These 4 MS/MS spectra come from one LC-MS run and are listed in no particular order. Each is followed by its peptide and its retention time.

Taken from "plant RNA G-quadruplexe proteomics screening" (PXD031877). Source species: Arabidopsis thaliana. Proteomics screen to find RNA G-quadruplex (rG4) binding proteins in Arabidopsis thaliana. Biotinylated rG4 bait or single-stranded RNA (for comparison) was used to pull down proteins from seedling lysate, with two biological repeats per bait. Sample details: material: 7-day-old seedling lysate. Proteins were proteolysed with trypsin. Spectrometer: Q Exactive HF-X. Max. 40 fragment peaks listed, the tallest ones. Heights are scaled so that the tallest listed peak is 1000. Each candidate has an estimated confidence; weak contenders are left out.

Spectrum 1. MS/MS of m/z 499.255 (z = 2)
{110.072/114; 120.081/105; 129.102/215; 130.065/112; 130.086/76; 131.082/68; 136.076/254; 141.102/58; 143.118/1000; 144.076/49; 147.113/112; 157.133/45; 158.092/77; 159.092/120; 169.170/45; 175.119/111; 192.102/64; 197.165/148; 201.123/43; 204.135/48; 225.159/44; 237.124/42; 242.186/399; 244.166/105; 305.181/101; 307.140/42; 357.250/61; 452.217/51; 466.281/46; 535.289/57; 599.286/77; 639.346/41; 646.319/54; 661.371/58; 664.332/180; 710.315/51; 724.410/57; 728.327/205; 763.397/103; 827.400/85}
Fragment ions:
y1 147.11
y2 204.14
y3 305.18
y4 452.22
y5 599.29
y6 728.33
y7 827.40
y1-H2O 129.10
y1-NH3 130.09
y5-CH4SO 535.29
y6-CH4SO 664.33
y6-H2O 710.32
y7-CH4SO 763.40
a1 143.12
a2 242.19
Imm-F 120.08
ID: [Carbamidomethyl]-LVEFM[Oxidation]TGK
Confidence: 90%
Recorded at 27.5 min

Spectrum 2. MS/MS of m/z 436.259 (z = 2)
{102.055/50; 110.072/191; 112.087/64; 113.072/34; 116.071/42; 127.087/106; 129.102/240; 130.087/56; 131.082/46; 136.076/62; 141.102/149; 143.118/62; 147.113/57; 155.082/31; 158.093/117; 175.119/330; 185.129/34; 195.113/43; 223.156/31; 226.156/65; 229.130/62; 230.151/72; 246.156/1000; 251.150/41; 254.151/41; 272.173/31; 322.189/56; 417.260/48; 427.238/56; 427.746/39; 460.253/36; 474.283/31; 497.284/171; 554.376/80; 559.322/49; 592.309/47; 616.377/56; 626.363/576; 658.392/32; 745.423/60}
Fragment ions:
y1 175.12
y2 246.16
y4 460.25
y5 559.32
y6 658.39
b5 626.36
y1-NH3 158.09
y2-NH3 229.13
precursor-NH3 2+ 427.75
Imm-R-NH3 112.09
ID: [Carbamidomethyl]-RVVVDAR
Confidence: 85%
Recorded at 13.8 min

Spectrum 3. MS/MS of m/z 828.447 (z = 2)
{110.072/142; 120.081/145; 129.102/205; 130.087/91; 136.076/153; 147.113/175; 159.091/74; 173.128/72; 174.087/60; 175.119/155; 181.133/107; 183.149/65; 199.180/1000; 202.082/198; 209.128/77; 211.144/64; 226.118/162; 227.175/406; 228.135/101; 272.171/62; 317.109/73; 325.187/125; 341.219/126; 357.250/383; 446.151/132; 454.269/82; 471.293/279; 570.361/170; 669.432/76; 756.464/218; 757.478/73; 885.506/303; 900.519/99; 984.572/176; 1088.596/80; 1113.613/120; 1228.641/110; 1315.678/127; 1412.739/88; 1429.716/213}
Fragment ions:
y1 147.11
y3 357.25
y4 471.29
y5 570.36
y6 669.43
y7 756.46
y8 885.51
y9 984.57
y10 1113.61
y11 1228.64
y12 1315.68
y13 1429.72
b2 227.18
b3 341.22
y1-H2O 129.10
y1-NH3 130.09
y4-NH3 454.27
a2 199.18
internal-NS-CO 174.09
internal-PI-CO 183.15
internal-NS 202.08
internal-PI 211.14
internal-IN 228.14
internal-NSD 317.11
internal-NPI 325.19
internal-NSDE 446.15
ID: IINSDEVQ[Deamidated]SVVNPIK
Confidence: 99%
Recorded at 43.1 min

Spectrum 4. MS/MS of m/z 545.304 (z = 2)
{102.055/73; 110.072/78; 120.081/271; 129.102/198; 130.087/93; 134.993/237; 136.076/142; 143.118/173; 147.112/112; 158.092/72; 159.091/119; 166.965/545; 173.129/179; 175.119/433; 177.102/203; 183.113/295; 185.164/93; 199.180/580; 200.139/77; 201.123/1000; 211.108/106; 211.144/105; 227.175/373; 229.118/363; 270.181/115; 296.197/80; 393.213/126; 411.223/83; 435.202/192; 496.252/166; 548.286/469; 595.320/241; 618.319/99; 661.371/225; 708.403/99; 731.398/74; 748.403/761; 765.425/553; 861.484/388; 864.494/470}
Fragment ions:
y1 175.12
y3 435.20
y4 548.29
y5 661.37
y6 748.40
y7 861.48
b2 229.12
y1-NH3 158.09
b2-H2O 211.11
b4-H2O 411.22
a1 102.06
a2 201.12
internal-IL-CO 199.18
internal-IL 227.18
ID: EVISILMQ[Deamidated]R
Confidence: 98%
Recorded at 46.2 min